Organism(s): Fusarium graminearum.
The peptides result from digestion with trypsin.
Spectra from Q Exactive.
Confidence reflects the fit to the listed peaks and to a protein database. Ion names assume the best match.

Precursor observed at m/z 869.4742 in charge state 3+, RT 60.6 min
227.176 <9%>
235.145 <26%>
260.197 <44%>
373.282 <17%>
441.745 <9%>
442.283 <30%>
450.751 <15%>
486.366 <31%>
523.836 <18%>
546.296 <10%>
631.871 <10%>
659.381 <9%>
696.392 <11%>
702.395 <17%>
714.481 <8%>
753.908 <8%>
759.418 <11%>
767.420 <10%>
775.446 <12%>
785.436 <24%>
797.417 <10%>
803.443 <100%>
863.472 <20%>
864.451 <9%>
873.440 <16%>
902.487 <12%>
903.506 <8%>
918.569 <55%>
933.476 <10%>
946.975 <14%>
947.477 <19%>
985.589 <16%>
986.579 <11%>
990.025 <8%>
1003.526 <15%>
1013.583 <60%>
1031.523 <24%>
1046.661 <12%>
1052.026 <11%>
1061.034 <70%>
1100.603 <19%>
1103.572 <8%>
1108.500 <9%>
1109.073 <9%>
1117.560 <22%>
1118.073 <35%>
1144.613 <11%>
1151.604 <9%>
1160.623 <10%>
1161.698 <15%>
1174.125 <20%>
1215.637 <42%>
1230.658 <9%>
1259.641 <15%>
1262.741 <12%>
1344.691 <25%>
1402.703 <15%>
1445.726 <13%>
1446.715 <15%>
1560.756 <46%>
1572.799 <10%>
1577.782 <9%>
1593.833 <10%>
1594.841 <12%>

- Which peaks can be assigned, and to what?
  260.20 (y(2)); 373.28 (y(3)); 486.37 (y(4)); 714.48 (y(6)); 918.57 (y(8)); 1046.66 (y(9)); 523.84 (y(9) 2+); 1161.70 (y(10)); 1262.74 (y(11)); 631.87 (y(11) 2+); 696.39 (y(12) 2+); 753.91 (y(13) 2+); 1593.83 (y(14)); 797.42 (y(14) 2+); 902.49 (y(16) 2+); 442.28 (b(4)); 702.40 (b(6)); 803.44 (b(7)); 450.75 (b(8) 2+); 1013.58 (b(9)); 1100.60 (b(10)); 1215.64 (b(11)); 1344.69 (b(12)); 1445.73 (b(13)); 1560.76 (b(14)); 873.44 (b(16) 2+); 946.98 (b(17) 2+); 1003.53 (b(18) 2+); 1061.03 (b(19) 2+); 1117.56 (b(20) 2+); 1174.13 (b(21) 2+); 1230.66 (b(22) 2+); 785.44 (b(7)-H2O); 441.75 (b(8)-H2O 2+); 1052.03 (b(19)-H2O 2+); 1109.07 (b(20)-NH3 2+); 775.45 (a(7)); 985.59 (a(9)); 863.47 (p-H2O 3+); 227.18 (internal LL); 947.48 (b(17) 2+ iso1); 1594.84 (y(14) iso1)

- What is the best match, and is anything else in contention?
  ATLRPYTPISDETDKGFLDLLIK (0.99)

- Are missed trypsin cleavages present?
  The enzyme failed to cut after K15, giving a count of 1.

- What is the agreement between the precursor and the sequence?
  Using the theoretical m/z of 869.4740, one obtains an error of +0.2 ppm.